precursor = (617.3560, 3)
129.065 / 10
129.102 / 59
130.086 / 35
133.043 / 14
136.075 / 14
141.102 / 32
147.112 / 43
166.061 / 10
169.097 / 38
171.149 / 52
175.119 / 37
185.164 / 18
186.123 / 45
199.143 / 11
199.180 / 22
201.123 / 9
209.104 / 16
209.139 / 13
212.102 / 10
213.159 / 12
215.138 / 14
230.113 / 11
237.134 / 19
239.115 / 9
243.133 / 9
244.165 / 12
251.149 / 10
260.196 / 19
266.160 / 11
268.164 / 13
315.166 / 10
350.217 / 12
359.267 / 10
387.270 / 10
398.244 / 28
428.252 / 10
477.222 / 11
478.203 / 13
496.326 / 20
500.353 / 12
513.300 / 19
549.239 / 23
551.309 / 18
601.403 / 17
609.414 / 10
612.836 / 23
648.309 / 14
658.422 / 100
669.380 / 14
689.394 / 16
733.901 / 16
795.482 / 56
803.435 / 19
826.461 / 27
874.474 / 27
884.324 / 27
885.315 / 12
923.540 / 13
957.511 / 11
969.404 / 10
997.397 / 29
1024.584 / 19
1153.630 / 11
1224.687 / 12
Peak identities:
| m/z | ion |
|---|---|
| 175.119 | y1 +R |
| 387.270 | y3 +VI |
| 500.353 | y4 +I |
| 601.403 | y5 +T |
| 658.422 | y6 +G |
| 795.482 | y7 +H |
| 398.244 | y7²⁺ |
| 923.540 | y8 +Q |
| 1024.584 | y9 +T |
| 1153.630 | y10 +E |
| 612.836 | y11²⁺ +A |
| 669.380 | y12²⁺ +I |
| 733.901 | y13²⁺ +E |
| 551.309 | y14³⁺ +K(cam) |
| 199.143 | b2 +VV |
| 513.300 | b4 +K(cam)E |
| 826.461 | b7 +IAE |
| 171.149 | a2 |
| 428.252 | internal-K(cam)EI |
Candidate sequences:
#1 VVK(cam)EIAETQHGTIVIR [0.75]
#2 (cam)-VVKEIAETQHGTIVIR [0.10]
The peaks do not settle the modification site.
Neutral mass: 1849.046 Da

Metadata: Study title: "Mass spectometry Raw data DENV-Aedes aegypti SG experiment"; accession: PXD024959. Species listed for the study: Aedes aegypti and Dengue virus. Protease used: trypsin.